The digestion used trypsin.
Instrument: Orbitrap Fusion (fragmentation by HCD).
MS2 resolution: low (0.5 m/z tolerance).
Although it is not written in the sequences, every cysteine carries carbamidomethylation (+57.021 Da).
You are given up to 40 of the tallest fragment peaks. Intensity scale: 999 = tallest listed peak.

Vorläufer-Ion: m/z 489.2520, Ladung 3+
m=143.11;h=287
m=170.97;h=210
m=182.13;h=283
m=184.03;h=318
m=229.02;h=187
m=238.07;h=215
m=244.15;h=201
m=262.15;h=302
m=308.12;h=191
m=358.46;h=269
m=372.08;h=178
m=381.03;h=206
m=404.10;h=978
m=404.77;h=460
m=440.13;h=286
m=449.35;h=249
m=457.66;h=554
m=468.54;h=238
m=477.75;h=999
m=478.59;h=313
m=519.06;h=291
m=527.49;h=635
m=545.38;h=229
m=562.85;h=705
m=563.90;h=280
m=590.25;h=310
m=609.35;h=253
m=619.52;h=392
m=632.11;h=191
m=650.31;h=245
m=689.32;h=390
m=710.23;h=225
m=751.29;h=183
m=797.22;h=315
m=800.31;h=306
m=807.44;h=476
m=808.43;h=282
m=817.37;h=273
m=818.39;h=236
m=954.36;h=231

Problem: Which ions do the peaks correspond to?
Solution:
ion	m/z
y(2)+ +DK	262.15
y(5)+ +AQE	590.25
y(6)+ +V	689.32
y(7)+ +Q	817.37
y(8)+ +H	954.36
y(8)++	477.75
y(9)++ +V	527.49
y(10)++ +A	562.85
y(11)++ +I	619.52
b(2)+ +NN	229.02
y(2)-H2O+	244.15

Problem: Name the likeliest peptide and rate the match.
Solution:
1) NNIAVHQVAQEDK	0.99